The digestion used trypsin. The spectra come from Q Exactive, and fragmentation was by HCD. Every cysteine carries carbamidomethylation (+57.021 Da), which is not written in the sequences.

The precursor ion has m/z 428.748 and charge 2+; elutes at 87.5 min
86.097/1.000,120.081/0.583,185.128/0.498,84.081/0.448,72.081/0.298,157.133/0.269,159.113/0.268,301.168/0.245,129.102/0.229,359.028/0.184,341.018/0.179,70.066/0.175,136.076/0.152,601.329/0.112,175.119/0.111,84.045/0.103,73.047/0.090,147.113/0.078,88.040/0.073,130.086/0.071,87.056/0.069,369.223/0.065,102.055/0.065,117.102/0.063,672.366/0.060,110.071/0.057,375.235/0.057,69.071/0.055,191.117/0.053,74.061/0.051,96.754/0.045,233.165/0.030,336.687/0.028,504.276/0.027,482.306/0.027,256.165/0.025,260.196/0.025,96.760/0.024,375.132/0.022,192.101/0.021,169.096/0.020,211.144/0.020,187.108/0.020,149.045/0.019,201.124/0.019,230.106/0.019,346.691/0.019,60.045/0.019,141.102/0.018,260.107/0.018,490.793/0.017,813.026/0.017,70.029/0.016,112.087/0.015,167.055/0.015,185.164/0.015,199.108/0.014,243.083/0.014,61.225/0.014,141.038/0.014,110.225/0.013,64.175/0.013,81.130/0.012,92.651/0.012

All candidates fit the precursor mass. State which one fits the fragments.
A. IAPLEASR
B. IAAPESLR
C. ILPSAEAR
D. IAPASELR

The answer is B. Matched b and y ions: 4 for A, 9 for B, 2 for C and 5 for D.

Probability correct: 95%
Peaks accounted for: 86.097 -> imm. L/I | 185.128 -> b2 | 157.133 -> a2 | 301.168 -> y5^2 | 70.066 -> imm. P | 601.329 -> y5 | 175.119 -> y1 | 84.045 -> imm. E-H2O | 102.055 -> imm. E | 672.366 -> y6 | 375.235 -> y3 | 336.687 -> y6^2 | 504.276 -> y4 | 256.165 -> b3 | 169.096 -> AP internal | 201.124 -> SL internal | 60.045 -> imm. S | 141.102 -> AP-CO internal | 112.087 -> imm. R-NH3